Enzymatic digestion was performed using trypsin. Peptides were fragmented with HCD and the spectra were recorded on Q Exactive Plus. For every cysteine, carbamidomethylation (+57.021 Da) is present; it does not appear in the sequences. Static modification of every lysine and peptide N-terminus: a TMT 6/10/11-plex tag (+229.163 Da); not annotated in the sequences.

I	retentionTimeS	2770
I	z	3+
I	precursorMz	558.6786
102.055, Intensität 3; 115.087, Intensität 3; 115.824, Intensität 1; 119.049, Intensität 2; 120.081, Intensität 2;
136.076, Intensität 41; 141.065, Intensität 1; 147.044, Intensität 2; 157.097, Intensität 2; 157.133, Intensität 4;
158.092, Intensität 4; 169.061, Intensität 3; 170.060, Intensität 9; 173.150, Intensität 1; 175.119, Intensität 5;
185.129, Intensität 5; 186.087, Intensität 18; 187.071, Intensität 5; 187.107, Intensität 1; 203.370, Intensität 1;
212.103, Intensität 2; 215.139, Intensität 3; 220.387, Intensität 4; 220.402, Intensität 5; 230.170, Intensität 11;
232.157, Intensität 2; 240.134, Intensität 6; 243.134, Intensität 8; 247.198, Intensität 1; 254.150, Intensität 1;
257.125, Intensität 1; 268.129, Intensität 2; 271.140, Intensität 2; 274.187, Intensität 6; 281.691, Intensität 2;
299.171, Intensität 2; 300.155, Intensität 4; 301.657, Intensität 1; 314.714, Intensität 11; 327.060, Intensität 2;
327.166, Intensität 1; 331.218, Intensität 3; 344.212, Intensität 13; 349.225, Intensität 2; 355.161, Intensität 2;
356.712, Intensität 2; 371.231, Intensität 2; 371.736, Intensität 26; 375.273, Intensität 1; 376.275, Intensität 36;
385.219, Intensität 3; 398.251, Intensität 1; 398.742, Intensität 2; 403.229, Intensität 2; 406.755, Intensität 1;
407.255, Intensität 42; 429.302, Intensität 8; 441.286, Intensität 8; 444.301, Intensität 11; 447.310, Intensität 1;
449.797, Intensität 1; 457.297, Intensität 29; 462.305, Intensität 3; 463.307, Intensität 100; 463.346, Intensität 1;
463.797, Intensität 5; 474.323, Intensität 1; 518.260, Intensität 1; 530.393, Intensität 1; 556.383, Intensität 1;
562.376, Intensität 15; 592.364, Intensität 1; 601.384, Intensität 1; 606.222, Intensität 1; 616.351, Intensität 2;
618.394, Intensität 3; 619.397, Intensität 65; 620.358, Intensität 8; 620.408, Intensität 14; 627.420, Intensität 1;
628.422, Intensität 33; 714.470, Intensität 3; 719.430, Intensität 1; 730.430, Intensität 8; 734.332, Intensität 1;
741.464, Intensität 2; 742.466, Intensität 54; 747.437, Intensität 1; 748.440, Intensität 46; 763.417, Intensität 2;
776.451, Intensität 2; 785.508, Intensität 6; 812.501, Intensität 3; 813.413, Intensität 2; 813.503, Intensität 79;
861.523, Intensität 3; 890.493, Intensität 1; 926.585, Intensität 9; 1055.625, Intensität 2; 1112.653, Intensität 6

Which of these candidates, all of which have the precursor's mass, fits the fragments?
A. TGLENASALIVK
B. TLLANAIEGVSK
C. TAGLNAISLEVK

Answer: B, TLLANAIEGVSK. Matched b and y ions by option: 2 for A, 16 for B and 2 for C.

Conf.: firm
Fragment matches: y1 376.275 | y2 463.307 | y2(2+) 232.157 | y3 562.376 | y3(2+) 281.691 | y4 619.397 | y5 748.440 | y6 861.523 | b1 331.218 | b2 444.301 | b4 628.422 | b5 742.466 | b6 813.503 | b7 926.585 | b8 1055.625 | b9 1112.653 | y4-18 601.384 | y5-18 730.430 | a5 714.470 | a6 785.508 | GV internal 157.097 | LA-28 internal 157.133 | AN-28 internal 158.092 | EG-18 internal 169.061 | LA internal 185.129 | AN internal 186.087 | EG internal 187.071 | VS internal 187.107 | IE-28 internal 215.139 | IE internal 243.134 | ANA internal 257.125 | LAN internal 299.171 | IEG internal 300.155 | imm E 102.055 | whole tag 230.170